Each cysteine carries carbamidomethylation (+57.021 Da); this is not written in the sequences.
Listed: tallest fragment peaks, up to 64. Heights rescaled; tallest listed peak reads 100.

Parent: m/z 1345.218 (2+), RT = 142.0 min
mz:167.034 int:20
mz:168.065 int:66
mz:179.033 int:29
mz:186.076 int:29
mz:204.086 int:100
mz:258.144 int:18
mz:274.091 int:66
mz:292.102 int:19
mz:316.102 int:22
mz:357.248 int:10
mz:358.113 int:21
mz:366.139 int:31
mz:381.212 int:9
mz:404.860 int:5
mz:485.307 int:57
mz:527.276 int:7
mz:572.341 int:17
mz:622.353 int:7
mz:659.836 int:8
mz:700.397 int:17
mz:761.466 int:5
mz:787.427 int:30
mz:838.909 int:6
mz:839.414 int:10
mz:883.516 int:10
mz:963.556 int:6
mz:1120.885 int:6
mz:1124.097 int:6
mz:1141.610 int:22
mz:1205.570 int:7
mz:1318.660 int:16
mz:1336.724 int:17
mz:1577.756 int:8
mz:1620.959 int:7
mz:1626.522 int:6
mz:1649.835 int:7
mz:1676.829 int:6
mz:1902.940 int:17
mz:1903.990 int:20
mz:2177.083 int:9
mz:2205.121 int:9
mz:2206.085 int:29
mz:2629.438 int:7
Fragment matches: 258.144 [y2-NH3] | 485.307 [y4] | 572.341 [y5] | 659.836 [b12^2+] | 700.397 [y7] | 787.427 [y8] | 838.909 [b15^2+] | 839.414 [b15^2+ isotope] | 963.556 [y18^2+] | 1205.570 [b11] | 1318.660 [b12] | 1577.756 [b14] | 1676.829 [b15] | 2205.121 [b21]
Candidate: [Gln->pyro-Glu]-QTPVPEEGREVLMQVILSGASPLQK
Est. probability: 45%
Other possibilities: [Gln->pyro-Glu]-QTPVPEEGREVLMQVLLSGASPLQK (prob. 45%)

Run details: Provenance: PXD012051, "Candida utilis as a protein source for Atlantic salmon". The sample analysed here came from Salmo salar. Sample conditions: material: blood plasma. The sample was digested using trypsin. The mass spectrometer was Q Exactive.